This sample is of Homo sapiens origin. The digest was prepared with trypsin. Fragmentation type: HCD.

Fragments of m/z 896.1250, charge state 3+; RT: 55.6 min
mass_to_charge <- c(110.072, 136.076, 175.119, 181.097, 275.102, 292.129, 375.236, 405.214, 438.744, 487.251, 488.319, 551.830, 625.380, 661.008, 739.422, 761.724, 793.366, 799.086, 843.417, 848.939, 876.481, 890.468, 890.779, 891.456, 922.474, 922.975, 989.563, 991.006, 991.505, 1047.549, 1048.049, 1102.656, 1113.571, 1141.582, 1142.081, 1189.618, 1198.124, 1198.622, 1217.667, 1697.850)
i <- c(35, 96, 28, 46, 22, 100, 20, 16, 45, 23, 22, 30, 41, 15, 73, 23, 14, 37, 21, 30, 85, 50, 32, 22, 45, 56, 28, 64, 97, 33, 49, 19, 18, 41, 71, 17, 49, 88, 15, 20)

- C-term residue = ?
  That is arginine (R).

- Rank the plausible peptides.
  YQLGMLHFSTQYDLLHNHLTVR [firm, 99%]

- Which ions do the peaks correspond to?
  y1 = 175.119; y3 = 375.236; y4 = 488.319; y5 = 625.380; y6 = 739.422; y7 = 876.481; y7 2+ = 438.744; y8 = 989.563; y9 = 1102.656; y9 2+ = 551.830; y10 = 1217.667; y14 2+ = 848.939; y15 2+ = 922.474; y16 2+ = 991.006; y17 2+ = 1047.549; y19 2+ = 1141.582; y20 2+ = 1198.124; y20 3+ = 799.086; b2 = 292.129; b3 = 405.214; b7 = 843.417; y20-NH3 2+ = 1189.618; b2-NH3 = 275.102; immonium H = 110.072; immonium Y = 136.076; y15 2+ 13C = 922.975; y16 2+ 13C = 991.505; y17 2+ 13C = 1048.049; y19 2+ 13C = 1142.081; y20 2+ 13C = 1198.622